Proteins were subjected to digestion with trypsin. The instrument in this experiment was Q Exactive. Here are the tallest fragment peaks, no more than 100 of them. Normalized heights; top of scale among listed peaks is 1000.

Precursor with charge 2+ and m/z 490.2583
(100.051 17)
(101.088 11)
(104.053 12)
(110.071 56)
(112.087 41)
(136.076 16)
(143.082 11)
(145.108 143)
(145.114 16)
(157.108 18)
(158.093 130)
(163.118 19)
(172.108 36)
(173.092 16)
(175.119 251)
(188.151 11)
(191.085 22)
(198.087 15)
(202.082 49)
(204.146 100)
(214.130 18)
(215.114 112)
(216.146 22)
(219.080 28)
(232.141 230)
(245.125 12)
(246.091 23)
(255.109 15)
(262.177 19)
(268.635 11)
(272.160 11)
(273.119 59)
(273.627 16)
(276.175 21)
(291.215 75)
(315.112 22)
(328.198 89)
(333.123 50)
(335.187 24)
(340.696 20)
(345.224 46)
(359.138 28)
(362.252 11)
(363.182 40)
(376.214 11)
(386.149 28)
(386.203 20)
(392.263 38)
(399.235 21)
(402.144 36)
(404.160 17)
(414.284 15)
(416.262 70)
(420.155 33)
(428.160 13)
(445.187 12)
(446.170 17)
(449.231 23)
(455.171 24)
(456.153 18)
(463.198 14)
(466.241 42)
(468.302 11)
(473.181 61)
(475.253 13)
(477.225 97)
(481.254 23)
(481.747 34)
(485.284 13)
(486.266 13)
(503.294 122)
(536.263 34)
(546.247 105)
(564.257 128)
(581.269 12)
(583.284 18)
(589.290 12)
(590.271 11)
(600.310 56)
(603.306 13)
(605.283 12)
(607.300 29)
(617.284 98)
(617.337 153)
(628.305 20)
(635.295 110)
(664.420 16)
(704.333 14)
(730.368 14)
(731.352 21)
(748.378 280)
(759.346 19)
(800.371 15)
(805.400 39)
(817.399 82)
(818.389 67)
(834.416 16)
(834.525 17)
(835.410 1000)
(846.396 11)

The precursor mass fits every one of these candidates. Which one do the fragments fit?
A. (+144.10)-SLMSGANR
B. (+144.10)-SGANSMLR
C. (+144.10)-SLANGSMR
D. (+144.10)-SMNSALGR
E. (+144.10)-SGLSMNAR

(+144.10)-SMNSALGR, option D. Tally of matched b and y ions: 6 for A, 4 for B, 8 for C, 12 for D and 4 for E.

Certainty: 0.99
Peak assignments:
mz,ion
175.119,y(1)
345.224,y(3)
416.262,y(4)
503.294,y(5)
617.337,y(6)
232.141,b(1)
363.182,b(2)
477.225,b(3)
564.257,b(4)
635.295,b(5)
748.378,b(6)
805.400,b(7)
157.108,y(1)-18
158.093,y(1)-17
214.130,y(2)-18
215.114,y(2)-17
328.198,y(3)-17
399.235,y(4)-17
485.284,y(5)-18
486.266,y(5)-17
600.310,y(6)-17
546.247,b(4)-18
617.284,b(5)-18
730.368,b(6)-18
731.352,b(6)-17
204.146,a(1)
335.187,a(2)
449.231,a(3)
536.263,a(4)
607.300,a(5)
481.254,precursor-18^2+
481.747,precursor-17^2+
202.082,int. NS
246.091,int. MN
255.109,int. NSA-18
272.160,int. SAL
273.119,int. NSA
315.112,int. MNS-18
333.123,int. MNS
386.203,int. NSAL
404.160,int. MNSA
104.053,Imm-M
112.087,Imm-R-17
145.108,tag ion